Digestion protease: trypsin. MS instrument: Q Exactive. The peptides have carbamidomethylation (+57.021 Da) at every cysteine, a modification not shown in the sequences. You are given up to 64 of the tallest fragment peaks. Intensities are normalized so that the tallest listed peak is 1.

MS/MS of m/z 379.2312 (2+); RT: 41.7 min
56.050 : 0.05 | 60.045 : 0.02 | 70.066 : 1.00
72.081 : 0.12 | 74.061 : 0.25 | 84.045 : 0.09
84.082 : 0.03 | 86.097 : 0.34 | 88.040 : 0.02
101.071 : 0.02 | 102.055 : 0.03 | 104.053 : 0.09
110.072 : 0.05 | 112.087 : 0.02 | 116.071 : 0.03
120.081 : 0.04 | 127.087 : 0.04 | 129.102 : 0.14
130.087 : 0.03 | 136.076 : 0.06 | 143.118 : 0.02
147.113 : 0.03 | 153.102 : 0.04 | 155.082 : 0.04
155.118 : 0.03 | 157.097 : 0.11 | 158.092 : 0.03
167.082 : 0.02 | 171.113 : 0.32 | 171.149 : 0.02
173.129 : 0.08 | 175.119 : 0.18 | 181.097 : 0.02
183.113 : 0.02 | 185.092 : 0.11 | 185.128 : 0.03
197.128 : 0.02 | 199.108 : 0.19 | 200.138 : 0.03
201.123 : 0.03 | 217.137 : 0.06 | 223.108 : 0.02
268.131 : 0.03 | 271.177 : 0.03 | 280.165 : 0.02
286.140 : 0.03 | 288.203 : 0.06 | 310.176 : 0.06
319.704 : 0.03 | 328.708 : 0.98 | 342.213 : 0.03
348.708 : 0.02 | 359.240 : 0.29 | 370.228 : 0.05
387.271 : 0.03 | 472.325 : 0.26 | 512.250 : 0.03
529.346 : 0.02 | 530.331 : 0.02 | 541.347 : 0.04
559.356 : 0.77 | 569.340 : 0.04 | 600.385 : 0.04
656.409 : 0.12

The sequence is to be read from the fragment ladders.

A neutral mass of 756.448 Da follows from the precursor at m/z 379.2312 with charge 2+.

y series, read from the C-terminus, starting from water plus a proton (19.018):
y1 175.119: +156.101 = R
y2 288.203: +113.084 = L/I
y3 359.240: +71.037 = A
y4 472.325: +113.085 = L/I
y5 559.356: +87.031 = S
y6 656.409: +97.053 = P
What remains between the final y ion and the whole peptide (MH+)? 101.05 = T

b series, read from the N-terminus, starting from a proton (1.007):
b2 199.108: +198.101 = a gap that fits P + T (order open)
b3 286.140: +87.032 = S

The match is the peptide TPSLALR. Its calculated mass is 756.449 Da. The masses do not tell L from I, so that choice is not read from the ladders.

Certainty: 0.99
Fragment ions: y1 (175.119), y2 (288.203), y3 (359.240), y4 (472.325), y5 (559.356), y6 (656.409), y6++ (328.708), b2 (199.108), b3 (286.140), y1-NH3 (158.092), y2-NH3 (271.177), y3-NH3 (342.213), y5-H2O (541.347), y6-H2O++ (319.704), b2-H2O (181.097), b3-H2O (268.131), a1 (74.061), a2 (171.113), precursor-H2O++ (370.228), int(PS-CO) (157.097), int(PS-H2O) (167.082), int(SL-CO) (173.129), int(SL-H2O) (183.113), int(PS) (185.092), int(LA) (185.128), int(SL) (201.123), imm S (60.045), imm P (70.066), imm L/I (86.097), imm R-NH3 (112.087)